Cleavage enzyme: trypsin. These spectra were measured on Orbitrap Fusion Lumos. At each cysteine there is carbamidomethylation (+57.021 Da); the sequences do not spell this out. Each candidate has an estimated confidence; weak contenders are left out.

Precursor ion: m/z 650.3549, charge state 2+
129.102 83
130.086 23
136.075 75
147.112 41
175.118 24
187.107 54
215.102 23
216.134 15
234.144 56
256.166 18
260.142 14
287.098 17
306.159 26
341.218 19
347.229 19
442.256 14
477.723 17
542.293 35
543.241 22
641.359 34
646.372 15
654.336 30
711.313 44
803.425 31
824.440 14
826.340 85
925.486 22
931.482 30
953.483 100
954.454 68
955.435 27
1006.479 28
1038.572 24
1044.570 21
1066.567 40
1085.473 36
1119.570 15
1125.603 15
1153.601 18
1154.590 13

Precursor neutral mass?
It comes to 1298.695 Da, via (m/z − 1.00728) × 2.

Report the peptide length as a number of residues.
Residue count: 11.

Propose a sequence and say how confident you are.
WVRPDLGELSK
Confidence: very high

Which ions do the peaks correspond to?
129.102 is y1-18, 130.086 is y1-17, 147.112 is y1, 216.134 is y2-18, 234.144 is y2, 347.229 is y3, 442.256 is b3, 646.372 is y6, 654.336 is b5, 824.440 is b7, 925.486 is a8, 953.483 is b8, 1038.572 is a9, 1066.567 is b9, 1125.603 is a10, 1153.601 is b10

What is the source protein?
NADH dehydrogenase [ubiquinone] 1 alpha subcomplex subunit 8 (NDUFA8, P51970), residues 117 to 127.